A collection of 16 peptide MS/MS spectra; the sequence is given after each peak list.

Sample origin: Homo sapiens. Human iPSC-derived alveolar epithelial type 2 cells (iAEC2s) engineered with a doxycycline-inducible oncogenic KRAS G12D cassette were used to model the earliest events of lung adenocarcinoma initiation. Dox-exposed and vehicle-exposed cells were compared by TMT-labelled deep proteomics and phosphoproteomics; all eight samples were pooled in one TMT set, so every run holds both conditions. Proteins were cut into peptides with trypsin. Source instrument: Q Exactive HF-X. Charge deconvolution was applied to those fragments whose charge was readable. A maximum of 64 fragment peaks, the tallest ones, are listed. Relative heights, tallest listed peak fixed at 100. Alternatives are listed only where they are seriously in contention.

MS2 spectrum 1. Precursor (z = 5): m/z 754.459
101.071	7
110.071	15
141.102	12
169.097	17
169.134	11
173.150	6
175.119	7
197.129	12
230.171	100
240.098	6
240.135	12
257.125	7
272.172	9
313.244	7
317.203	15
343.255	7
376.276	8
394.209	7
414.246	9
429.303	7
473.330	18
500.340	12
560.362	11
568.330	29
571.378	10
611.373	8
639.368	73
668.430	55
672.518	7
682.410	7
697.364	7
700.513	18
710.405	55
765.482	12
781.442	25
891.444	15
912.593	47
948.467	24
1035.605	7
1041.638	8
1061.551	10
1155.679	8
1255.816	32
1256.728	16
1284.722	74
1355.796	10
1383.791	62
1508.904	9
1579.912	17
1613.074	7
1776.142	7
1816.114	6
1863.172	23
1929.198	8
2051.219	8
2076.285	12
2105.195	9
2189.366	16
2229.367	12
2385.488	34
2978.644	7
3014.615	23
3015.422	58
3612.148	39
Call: (tmt)-LK(tmt)PDEGGEVPVLNVSYK(tmt)PQK(tmt)ISPK(tmt) (99%)
Neutral mass: 3767.259 Da
Peak identities: {"101.071": "imm(Q)", "230.171": "intact tag", "272.172": "y3-NH3^2+", "343.255": "b1", "376.276": "y1", "473.330": "y2", "560.362": "y3", "571.378": "y6-NH3^2+", "672.518": "a2", "700.513": "b2", "912.593": "b4", "1041.638": "b5", "1155.679": "b7", "1255.816": "y7", "1256.728": "a8", "1284.722": "b8", "1355.796": "a9", "1383.791": "b9", "1579.912": "b11", "1613.074": "y8", "1776.142": "y9", "1863.172": "y10", "2076.285": "y12", "2189.366": "y13", "2385.488": "y15"}

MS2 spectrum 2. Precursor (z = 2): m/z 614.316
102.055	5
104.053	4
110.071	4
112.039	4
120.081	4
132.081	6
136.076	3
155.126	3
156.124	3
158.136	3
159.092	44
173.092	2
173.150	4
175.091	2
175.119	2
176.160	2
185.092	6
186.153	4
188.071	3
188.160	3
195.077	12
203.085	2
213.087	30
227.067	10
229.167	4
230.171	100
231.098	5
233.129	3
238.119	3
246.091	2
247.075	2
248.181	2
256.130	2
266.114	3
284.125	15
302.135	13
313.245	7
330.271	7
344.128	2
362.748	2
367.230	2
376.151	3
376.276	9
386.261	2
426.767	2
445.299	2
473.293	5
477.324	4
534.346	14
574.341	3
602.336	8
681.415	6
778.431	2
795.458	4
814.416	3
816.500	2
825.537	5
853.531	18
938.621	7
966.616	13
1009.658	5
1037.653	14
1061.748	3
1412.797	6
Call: (ac)-STAMNFGTK(tmt) (99%)
Neutral mass: 1226.617 Da
Peak identities: {"102.055": "a1", "104.053": "imm(M)", "120.081": "imm(F)", "213.087": "b2-H2O", "230.171": "intact tag", "231.098": "b2", "284.125": "b3-H2O", "302.135": "b3", "376.276": "y1", "477.324": "y2", "534.346": "y3", "681.415": "y4", "778.431": "y5-NH3", "795.458": "y5"}

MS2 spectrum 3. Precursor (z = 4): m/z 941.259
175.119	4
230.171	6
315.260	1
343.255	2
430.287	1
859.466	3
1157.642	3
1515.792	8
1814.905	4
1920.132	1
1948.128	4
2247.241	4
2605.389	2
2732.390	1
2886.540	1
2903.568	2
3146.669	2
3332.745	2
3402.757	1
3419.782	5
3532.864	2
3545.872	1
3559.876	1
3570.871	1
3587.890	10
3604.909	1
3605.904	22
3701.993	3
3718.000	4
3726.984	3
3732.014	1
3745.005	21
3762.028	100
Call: (tmt)-LSWGK(tmt)GSSGGSGAK(tmt)PSDAASEAARPATSTLNR (90%)
Neutral mass: 3761.007 Da
Peak identities: {"175.119": "y1", "230.171": "intact tag", "315.260": "a1", "343.255": "b1", "430.287": "b2", "859.466": "y8", "1157.642": "y11", "1515.792": "y15", "1814.905": "y18", "1920.132": "a14", "1948.128": "b14", "2247.241": "b17", "2605.389": "b21", "2732.390": "y27", "2886.540": "b24-NH3", "2903.568": "b24", "3146.669": "y29", "3332.745": "y30", "3402.757": "y31-NH3", "3419.782": "y31", "3570.871": "b31-NH3", "3587.890": "b31", "3762.028": "p"}

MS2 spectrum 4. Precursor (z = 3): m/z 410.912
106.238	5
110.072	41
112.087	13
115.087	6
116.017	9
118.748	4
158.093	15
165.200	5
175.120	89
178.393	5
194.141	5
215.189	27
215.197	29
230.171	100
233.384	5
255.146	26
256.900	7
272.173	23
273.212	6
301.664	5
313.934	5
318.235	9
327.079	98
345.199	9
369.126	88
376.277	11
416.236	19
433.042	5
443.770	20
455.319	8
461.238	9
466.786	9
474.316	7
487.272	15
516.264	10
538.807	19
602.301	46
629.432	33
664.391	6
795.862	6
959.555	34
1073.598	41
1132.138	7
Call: (tmt)-DAADK(tmt)PR (99%)
Neutral mass: 1229.714 Da
Peak identities: {"112.087": "imm(R-NH3)", "158.093": "y1-NH3", "175.120": "y1", "230.171": "intact tag", "255.146": "y2-NH3", "272.173": "y2", "345.199": "b1", "416.236": "b2", "443.770": "y6^2+", "487.272": "b3", "602.301": "b4", "629.432": "y3", "959.555": "b5"}

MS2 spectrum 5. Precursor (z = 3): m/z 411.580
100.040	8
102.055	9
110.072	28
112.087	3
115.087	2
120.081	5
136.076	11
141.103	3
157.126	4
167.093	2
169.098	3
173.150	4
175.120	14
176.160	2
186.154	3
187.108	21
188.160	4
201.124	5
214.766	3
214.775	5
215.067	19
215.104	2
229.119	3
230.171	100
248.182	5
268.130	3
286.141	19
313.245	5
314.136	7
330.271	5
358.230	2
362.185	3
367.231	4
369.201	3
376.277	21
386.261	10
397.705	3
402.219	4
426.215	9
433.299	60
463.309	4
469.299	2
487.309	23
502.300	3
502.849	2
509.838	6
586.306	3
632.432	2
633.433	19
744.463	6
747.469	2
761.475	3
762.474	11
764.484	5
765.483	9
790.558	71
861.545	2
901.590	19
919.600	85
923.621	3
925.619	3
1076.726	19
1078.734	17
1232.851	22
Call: (ac)-GDVEK(tmt)GK(tmt) (99%)
Neutral mass: 1231.718 Da
Peak identities: {"100.040": "b1", "102.055": "imm(E)", "187.108": "internal DV-CO", "201.124": "internal VE-CO", "215.067": "b2", "215.104": "internal DV", "229.119": "internal VE", "230.171": "intact tag", "286.141": "a3", "314.136": "b3", "376.277": "y1", "433.299": "y2", "469.299": "internal EK(tmt)-H2O", "487.309": "internal EK(tmt)", "509.838": "y5^2+", "790.558": "y3", "901.590": "y4-H2O", "919.600": "y4"}

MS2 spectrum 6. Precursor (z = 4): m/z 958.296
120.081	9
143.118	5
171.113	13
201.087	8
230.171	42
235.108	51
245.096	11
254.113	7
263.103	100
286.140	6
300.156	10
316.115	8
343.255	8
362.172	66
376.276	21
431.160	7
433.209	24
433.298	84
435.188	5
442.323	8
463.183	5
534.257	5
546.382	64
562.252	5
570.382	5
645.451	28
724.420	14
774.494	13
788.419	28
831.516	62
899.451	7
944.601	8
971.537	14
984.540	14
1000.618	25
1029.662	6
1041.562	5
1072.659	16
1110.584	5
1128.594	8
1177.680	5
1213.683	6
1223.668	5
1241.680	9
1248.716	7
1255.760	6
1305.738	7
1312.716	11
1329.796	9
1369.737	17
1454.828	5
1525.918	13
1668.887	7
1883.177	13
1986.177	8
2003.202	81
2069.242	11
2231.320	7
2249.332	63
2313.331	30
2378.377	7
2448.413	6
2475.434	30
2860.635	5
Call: (tmt)-LVQNGTEPSSLPFLDPNARPLVPEVSIK(tmt)TPR (90%)
Neutral mass: 3829.155 Da
Peak identities: {"120.081": "imm(F)", "230.171": "intact tag", "343.255": "b1", "442.323": "b2", "570.382": "b3", "724.420": "b5-NH3", "971.537": "b7", "1029.662": "y7", "1255.760": "y9", "1986.177": "y16-NH3", "2003.202": "y16", "2231.320": "y18", "2378.377": "y19", "2475.434": "y20"}

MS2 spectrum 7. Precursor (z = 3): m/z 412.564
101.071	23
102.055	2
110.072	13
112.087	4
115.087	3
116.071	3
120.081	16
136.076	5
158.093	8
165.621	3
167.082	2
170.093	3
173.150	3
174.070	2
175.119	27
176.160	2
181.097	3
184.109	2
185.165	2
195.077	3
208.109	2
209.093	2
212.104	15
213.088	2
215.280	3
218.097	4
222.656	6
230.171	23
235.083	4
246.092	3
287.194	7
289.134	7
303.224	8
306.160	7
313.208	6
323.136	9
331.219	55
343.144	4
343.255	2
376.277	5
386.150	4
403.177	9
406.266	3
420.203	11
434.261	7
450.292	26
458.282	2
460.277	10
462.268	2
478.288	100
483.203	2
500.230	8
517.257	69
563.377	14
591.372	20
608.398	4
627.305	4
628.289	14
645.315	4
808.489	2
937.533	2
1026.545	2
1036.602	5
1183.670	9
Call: (tmt)-TFIQPNMR (99%)
Neutral mass: 1234.670 Da
Peak identities: {"101.071": "imm(Q)", "112.087": "imm(R-NH3)", "120.081": "imm(F)", "158.093": "y1-NH3", "175.119": "y1", "184.109": "internal PN-CO", "212.104": "internal PN", "218.097": "internal NM-CO", "230.171": "intact tag", "246.092": "internal NM", "289.134": "y2-NH3", "303.224": "a1", "306.160": "y2", "331.219": "b1", "343.144": "internal PNM", "403.177": "y3-NH3", "420.203": "y3", "450.292": "a2", "460.277": "b2-H2O", "478.288": "b2", "500.230": "y4-NH3", "517.257": "y4", "563.377": "a3", "591.372": "b3", "628.289": "y5-NH3", "645.315": "y5"}

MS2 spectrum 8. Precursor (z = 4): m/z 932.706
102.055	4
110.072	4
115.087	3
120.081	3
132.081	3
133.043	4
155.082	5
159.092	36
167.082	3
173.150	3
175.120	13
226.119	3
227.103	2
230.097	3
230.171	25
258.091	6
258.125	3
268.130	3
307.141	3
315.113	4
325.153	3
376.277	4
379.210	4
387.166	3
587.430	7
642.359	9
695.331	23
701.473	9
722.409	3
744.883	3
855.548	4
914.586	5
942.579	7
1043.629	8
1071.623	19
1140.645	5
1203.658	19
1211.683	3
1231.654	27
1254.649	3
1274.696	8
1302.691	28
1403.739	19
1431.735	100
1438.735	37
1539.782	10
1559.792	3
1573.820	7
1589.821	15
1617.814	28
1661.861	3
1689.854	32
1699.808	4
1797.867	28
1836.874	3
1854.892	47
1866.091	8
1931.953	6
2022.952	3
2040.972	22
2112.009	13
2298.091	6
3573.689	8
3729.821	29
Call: (tmt)-K(tmt)GGPGSEC(cam)AEWAWGPC(cam)TPSSK(tmt)DC(cam)GVGFR (99%)
Neutral mass: 3726.795 Da
Peak identities: {"102.055": "imm(E)", "120.081": "imm(F)", "133.043": "imm(C(cam))", "155.082": "internal GP", "159.092": "imm(W)", "175.120": "y1", "230.097": "internal PC(cam)-CO", "230.171": "intact tag", "258.091": "internal PC(cam)", "258.125": "internal WA", "315.113": "internal GPC(cam)", "379.210": "y3", "387.166": "internal AEW", "587.430": "b1", "695.331": "y6", "701.473": "b3", "855.548": "b5", "914.586": "a6", "942.579": "b6", "1043.629": "a7", "1071.623": "b7", "1203.658": "a8", "1231.654": "b8", "1254.649": "y9", "1274.696": "a9", "1302.691": "b9", "1403.739": "a10", "1431.735": "b10", "1438.735": "y11", "1539.782": "y12", "1589.821": "a11", "1617.814": "b11", "1699.808": "y13", "1836.874": "y15-NH3", "1931.953": "b14", "2022.952": "y16-NH3"}

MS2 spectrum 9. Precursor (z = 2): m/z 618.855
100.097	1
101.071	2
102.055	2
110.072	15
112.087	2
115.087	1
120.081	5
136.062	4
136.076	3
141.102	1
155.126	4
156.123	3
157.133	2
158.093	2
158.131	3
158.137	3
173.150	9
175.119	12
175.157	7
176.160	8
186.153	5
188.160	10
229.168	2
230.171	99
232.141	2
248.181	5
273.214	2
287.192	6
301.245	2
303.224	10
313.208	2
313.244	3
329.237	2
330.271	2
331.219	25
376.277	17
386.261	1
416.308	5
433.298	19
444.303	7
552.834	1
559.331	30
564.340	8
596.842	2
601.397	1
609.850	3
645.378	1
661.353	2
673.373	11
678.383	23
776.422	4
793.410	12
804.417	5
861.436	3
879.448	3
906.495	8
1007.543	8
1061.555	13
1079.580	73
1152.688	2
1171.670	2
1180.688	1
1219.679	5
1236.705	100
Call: (tmt)-TIDNMGK(tmt) (99%)
Neutral mass: 1235.695 Da
Peak identities: {"230.171": "intact tag", "303.224": "a1", "331.219": "b1", "376.277": "y1", "416.308": "a2", "433.298": "y2", "444.303": "b2", "559.331": "b3", "564.340": "y3", "609.850": "p-H2O^2+", "645.378": "a4", "661.353": "y4-NH3", "673.373": "b4", "678.383": "y4", "776.422": "a5", "793.410": "y5", "804.417": "b5", "861.436": "b6", "906.495": "y6", "1236.705": "p"}

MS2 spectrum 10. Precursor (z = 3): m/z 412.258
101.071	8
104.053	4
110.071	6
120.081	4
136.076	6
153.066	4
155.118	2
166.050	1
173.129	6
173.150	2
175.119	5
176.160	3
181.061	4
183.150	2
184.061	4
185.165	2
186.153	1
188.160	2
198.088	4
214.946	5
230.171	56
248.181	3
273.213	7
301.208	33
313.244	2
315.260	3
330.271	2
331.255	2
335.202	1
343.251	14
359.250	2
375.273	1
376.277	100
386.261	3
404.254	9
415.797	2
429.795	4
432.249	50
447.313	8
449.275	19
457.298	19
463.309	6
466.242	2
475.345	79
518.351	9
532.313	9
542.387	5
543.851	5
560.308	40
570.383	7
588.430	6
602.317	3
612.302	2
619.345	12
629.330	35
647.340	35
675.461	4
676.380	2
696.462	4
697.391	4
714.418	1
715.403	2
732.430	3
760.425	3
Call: (tmt)-AMQSLVK(tmt) (99%)
Neutral mass: 1233.752 Da
Peak identities: {"101.071": "imm(Q)", "104.053": "imm(M)", "230.171": "intact tag", "273.213": "a1", "301.208": "b1", "359.250": "y1-NH3", "376.277": "y1", "404.254": "a2", "432.249": "b2", "475.345": "y2", "532.313": "a3", "560.308": "b3", "588.430": "y3", "619.345": "a4", "629.330": "b4-H2O", "647.340": "b4", "675.461": "y4", "732.430": "a5", "760.425": "b5"}

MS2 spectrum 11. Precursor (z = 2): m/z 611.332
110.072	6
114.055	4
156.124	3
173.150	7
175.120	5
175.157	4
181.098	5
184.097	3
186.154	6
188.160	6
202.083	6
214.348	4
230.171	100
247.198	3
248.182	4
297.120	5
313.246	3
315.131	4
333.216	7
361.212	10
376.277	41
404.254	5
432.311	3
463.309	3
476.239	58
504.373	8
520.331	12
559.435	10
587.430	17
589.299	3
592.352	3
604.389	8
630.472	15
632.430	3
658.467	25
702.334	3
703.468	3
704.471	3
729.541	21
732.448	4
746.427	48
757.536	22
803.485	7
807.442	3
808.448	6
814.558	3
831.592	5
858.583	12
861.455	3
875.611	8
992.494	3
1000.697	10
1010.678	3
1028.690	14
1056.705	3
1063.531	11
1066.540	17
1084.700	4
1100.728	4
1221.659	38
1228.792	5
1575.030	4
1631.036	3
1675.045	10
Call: (tmt)-MDPEGSK(tmt) (98%)
Neutral mass: 1220.649 Da
Peak identities: {"230.171": "intact tag", "333.216": "a1", "361.212": "b1", "376.277": "y1", "463.309": "y2", "476.239": "b2", "520.331": "y3", "702.334": "b4", "746.427": "y5", "861.455": "y6", "1221.659": "p"}

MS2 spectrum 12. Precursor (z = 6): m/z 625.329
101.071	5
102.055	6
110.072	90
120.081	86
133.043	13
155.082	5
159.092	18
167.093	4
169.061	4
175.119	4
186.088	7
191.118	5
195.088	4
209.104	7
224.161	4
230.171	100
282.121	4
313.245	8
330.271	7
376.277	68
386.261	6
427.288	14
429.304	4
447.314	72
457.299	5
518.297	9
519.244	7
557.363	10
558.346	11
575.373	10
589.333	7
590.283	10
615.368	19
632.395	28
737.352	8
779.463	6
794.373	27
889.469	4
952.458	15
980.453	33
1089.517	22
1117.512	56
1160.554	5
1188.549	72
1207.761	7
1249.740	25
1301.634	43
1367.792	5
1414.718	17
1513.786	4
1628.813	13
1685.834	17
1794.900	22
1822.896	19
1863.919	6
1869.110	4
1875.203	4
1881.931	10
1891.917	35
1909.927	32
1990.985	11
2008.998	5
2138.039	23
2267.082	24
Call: (tmt)-C(cam)EAFGWHAIIVDGHSVEELC(cam)K(tmt)AFGQAK(tmt) (99%)
Neutral mass: 3745.930 Da
Peak identities: {"101.071": "imm(Q)", "102.055": "imm(E)", "110.072": "imm(H)", "120.081": "imm(F)", "133.043": "imm(C(cam))", "159.092": "imm(W)", "167.093": "internal GH-CO", "186.088": "internal GQ", "195.088": "internal GH", "209.104": "internal HA", "224.161": "y2^2+", "230.171": "intact tag", "282.121": "internal GHS", "376.277": "y1", "429.304": "y2-H2O", "447.314": "y2", "518.297": "internal C(cam)K(tmt)", "519.244": "b2", "557.363": "y3-H2O", "558.346": "y3-NH3", "575.373": "y3", "589.333": "internal C(cam)K(tmt)A", "590.283": "b3", "615.368": "y4-NH3", "632.395": "y4", "737.352": "b4", "779.463": "y5", "794.373": "b5", "952.458": "a6", "980.453": "b6", "1089.517": "a7", "1117.512": "b7", "1160.554": "a8", "1188.549": "b8", "1207.761": "y7", "1301.634": "b9", "1367.792": "y8", "1414.718": "b10", "1513.786": "b11", "1628.813": "b12", "1685.834": "b13", "1794.900": "a14", "1822.896": "b14", "1881.931": "a15", "1891.917": "b15-H2O", "1909.927": "b15", "1990.985": "b16-H2O", "2008.998": "b16", "2138.039": "b17", "2267.082": "b18"}

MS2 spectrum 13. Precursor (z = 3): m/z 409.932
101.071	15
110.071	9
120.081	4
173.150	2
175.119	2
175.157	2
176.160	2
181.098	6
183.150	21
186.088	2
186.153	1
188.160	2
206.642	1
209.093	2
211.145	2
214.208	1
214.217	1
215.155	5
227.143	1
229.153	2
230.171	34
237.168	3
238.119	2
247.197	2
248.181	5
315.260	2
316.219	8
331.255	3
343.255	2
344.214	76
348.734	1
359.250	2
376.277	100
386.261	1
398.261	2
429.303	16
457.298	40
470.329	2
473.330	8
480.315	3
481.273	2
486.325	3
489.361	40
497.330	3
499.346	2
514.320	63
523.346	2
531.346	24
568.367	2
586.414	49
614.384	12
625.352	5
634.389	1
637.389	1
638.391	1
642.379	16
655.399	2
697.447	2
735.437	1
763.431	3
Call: (tmt)-NLGQPIK(tmt) (99%)
Neutral mass: 1226.774 Da
Peak identities: {"101.071": "imm(Q)", "183.150": "internal PI-CO", "186.088": "internal GQ", "211.145": "internal PI", "230.171": "intact tag", "316.219": "a1", "344.214": "b1", "359.250": "y1-NH3", "376.277": "y1", "429.303": "a2", "457.298": "b2", "486.325": "a3", "489.361": "y2", "514.320": "b3", "586.414": "y3", "614.384": "a4", "625.352": "b4-NH3", "642.379": "b4", "697.447": "y4-NH3"}

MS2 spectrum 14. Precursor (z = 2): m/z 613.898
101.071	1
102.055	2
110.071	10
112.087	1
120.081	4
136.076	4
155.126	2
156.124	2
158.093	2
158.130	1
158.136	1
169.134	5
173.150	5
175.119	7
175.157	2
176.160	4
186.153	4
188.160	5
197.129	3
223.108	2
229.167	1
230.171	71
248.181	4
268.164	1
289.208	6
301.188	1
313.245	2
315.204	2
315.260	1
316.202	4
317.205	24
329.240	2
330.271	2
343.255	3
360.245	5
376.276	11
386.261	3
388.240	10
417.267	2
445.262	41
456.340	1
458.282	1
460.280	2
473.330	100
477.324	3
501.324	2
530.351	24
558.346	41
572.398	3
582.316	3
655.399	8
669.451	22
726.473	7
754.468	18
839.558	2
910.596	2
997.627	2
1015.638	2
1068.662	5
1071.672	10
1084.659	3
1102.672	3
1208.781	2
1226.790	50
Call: (tmt)-SAGLPVPK(tmt) (99%)
Neutral mass: 1225.781 Da
Peak identities: {"169.134": "internal PV-CO", "197.129": "internal PV", "230.171": "intact tag", "268.164": "internal GLP", "289.208": "a1", "317.205": "b1", "360.245": "a2", "376.276": "y1", "388.240": "b2", "417.267": "a3", "445.262": "b3", "473.330": "y2", "530.351": "a4", "558.346": "b4", "572.398": "y3", "655.399": "b5", "669.451": "y4", "726.473": "a6", "754.468": "b6", "839.558": "y6", "910.596": "y7", "1226.790": "p"}

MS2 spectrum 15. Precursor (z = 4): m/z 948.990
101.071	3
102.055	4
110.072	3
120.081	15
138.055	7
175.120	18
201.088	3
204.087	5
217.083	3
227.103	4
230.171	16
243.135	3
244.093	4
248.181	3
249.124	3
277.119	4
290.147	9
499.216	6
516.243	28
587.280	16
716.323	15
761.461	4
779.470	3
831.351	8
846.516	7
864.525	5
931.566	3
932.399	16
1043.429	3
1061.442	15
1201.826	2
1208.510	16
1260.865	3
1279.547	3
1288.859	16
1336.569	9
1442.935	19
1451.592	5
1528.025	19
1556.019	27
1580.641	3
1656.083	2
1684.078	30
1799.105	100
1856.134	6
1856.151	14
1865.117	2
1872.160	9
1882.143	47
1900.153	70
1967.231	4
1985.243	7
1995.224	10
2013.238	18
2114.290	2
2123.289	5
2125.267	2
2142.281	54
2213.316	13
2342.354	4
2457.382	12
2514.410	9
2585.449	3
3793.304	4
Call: (tmt)-K(tmt)IK(tmt)GSSPGIQDTLEAEDGAFETDEAPEDR (99%)
Neutral mass: 3791.931 Da
Peak identities: {"101.071": "imm(Q)", "102.055": "imm(E)", "120.081": "imm(F)", "175.120": "y1", "201.088": "internal EA", "217.083": "internal DT", "227.103": "internal PE", "230.171": "intact tag", "243.135": "internal LE", "244.093": "internal QD", "249.124": "internal FE-CO", "277.119": "internal FE", "290.147": "y2", "499.216": "y4-NH3", "516.243": "y4", "587.280": "y5", "716.323": "y6", "831.351": "y7", "932.399": "y8", "1043.429": "y9-H2O", "1061.442": "y9", "1201.826": "b5", "1208.510": "y10", "1260.865": "a6", "1279.547": "y11", "1288.859": "b6", "1336.569": "y12", "1442.935": "b8", "1451.592": "y13", "1528.025": "a9", "1556.019": "b9", "1580.641": "y14", "1656.083": "a10", "1684.078": "b10", "1799.105": "b11", "1872.160": "a12", "1882.143": "b12-H2O", "1900.153": "b12", "1985.243": "a13", "1995.224": "b13-H2O", "2013.238": "b13", "2114.290": "a14", "2125.267": "b14-NH3", "2142.281": "b14", "2213.316": "b15", "2342.354": "b16", "2457.382": "b17", "2514.410": "b18", "2585.449": "b19"}

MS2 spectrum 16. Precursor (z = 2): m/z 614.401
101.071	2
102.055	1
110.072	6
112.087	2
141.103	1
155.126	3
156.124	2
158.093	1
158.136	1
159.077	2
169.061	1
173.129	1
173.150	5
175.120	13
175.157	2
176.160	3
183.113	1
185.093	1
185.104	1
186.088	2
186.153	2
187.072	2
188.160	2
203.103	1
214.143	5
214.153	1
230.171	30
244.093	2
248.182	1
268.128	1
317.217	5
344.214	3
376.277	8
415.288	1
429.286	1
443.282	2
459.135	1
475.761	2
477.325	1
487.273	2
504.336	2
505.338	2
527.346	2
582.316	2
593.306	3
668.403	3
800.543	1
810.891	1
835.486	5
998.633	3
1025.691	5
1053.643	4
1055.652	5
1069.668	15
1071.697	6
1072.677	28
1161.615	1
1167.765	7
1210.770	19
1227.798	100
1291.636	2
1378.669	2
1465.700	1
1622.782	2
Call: (tmt)-NVK(tmt)GPVR (90%)
Neutral mass: 1226.787 Da
Peak identities: {"112.087": "imm(R-NH3)", "158.093": "y1-NH3", "175.120": "y1", "230.171": "intact tag", "344.214": "b1", "415.288": "a2", "429.286": "b4^2+", "443.282": "b2", "527.346": "b6^2+", "800.543": "b3", "1227.798": "p"}